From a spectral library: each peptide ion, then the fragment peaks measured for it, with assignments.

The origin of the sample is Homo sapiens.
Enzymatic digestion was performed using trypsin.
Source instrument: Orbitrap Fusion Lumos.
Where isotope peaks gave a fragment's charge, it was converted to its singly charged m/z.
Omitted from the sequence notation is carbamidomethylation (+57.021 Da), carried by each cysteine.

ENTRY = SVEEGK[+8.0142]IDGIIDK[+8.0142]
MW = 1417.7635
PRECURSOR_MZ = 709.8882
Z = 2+
idx|m/z|I|Ion
1|129.102|9|
2|136.076|7|
3|137.116|9|y(1)-H2O
4|147.985|4|
5|147.993|4|
6|148.002|5|
7|148.010|8|
8|148.019|18|
9|148.039|31|
10|148.048|19|
11|148.057|9|
12|148.066|5|
13|148.075|6|
14|148.083|5|
15|155.127|5|y(1)
16|159.113|25|a(2)
17|175.119|15|
18|185.128|4|
19|187.108|13|b(2)
20|189.016|12|
21|210.998|6|
22|226.119|4|
23|229.118|7|
24|241.082|4|
25|242.159|4|
26|270.154|13|y(2)
27|271.173|7|
28|272.123|4|
29|303.178|4|
30|316.114|7|int. EEG
31|316.151|6|b(3)
32|383.239|8|y(3)
33|422.157|10|
34|434.240|4|
35|445.158|4|
36|451.267|9|
37|452.297|8|
38|468.282|4|
39|509.318|29|
40|535.242|4|
41|548.250|4|
42|552.317|4|y(10)++
43|553.346|7|y(5)
44|691.346|6|
45|691.424|5|
46|700.824|7|
47|700.885|9|precursor-H2O++
48|701.376|7|precursor-NH3++
49|781.457|11|y(7)
50|828.905|7|
51|861.496|15|
52|974.588|16|y(9)
53|1036.535|7|b(10)
54|1091.588|9|
55|1103.630|11|y(10)
56|1184.594|100|
57|1202.575|5|
58|1214.662|16|y(11)-H2O
59|1232.674|35|y(11)
60|1264.658|5|b(12)
61|1283.664|8|
62|1323.624|4|
63|1374.549|16|
64|1943.922|11|
Confidence in the match: very strong